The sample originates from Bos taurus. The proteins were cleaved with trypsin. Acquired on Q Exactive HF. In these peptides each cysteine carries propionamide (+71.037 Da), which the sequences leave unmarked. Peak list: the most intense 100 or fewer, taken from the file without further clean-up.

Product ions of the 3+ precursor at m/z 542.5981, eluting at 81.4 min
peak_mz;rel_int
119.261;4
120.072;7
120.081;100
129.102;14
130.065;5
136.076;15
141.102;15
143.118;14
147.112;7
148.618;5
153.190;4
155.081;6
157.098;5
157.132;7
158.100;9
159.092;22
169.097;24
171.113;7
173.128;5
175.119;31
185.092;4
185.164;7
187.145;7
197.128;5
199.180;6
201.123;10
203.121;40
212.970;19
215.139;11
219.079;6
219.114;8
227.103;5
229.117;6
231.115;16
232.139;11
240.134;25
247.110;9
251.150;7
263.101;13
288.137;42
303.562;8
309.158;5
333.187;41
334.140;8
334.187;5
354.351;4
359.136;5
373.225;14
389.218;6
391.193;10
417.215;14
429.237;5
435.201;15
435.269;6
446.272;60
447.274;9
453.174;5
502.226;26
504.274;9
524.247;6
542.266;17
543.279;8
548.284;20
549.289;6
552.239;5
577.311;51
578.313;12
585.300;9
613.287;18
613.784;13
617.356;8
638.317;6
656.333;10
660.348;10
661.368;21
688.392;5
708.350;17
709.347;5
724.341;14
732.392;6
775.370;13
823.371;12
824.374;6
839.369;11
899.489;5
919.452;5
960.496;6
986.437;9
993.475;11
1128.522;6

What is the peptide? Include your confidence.
MVGIPAAFDM[Oxidation]MLTGR (confidence 95%)

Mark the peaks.
120.081 F immonium, 446.272 y(4), 577.311 y(5), 288.137 b(3), 333.187 y(3), 203.121 a(2), 175.119 y(1), 502.226 internal PAAFD, 240.134 internal PAA, 169.097 internal PA, 613.287 y(11)++, 231.115 b(2), 141.102 internal PA-CO, 724.341 y(6), 129.102 internal VG-CO, 143.118 internal GI-CO, 263.101 internal FD, 613.784 y(11)++ isotope, 775.370 y(7)-CH4SO, 578.313 y(5) isotope, 993.475 y(9)-CH4SO, 232.139 y(2), 215.139 internal LT, 839.369 y(7), 660.348 y(6)-CH4SO, 986.437 y(8), 447.274 y(4) isotope, 334.140 internal AFD, 187.145 internal LT-CO, 171.113 internal GI, 1128.522 y(10), 197.128 internal LT-H2O, 334.187 y(3) isotope, 157.098 internal VG

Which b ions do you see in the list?
b2 and b3.

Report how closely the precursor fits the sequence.
Compared with the calculated m/z (542.5998), the error amounts to -3.1 ppm.

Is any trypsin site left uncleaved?
There are none.